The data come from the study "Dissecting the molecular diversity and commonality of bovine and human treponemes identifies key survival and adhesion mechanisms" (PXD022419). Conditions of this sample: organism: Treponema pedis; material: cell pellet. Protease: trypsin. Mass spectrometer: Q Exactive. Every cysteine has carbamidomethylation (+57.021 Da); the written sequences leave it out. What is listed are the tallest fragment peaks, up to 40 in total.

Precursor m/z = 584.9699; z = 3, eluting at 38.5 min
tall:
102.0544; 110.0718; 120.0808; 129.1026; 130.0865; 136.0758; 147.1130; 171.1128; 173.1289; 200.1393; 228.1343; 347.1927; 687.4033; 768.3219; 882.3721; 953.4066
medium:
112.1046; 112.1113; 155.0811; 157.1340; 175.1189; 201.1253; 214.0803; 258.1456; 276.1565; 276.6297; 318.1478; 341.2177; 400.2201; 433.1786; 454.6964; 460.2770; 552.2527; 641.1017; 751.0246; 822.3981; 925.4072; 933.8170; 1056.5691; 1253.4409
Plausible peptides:
  RHEETDNALNILAEK (high)
Elemental formula: C73H121N23O27; Calculated monoisotopic mass: 1751.8802 Da; Precursor error: +4.4 ppm; Share of listed intensity explained: 67%; Bonds covered: 9 of 14; Stretches of unproven order: R1-E4, T5-D6, N10-I11
Peak assignments:
147.1130 y1
276.1565 y2
347.1927 y3
460.2770 y4
687.4033 y6
552.2527 b4
276.6297 b4 2+
768.3219 b6
882.3721 b7
953.4066 b8
129.1026 y1-H2O
130.0865 y1-NH3
258.1456 y2-H2O
318.1478 b5-H2O 2+
433.1786 b7-NH3 2+
925.4072 a8
200.1393 int LN-CO
228.1343 int LN
341.2177 int LNI
102.0544 immonium E
110.0718 immonium H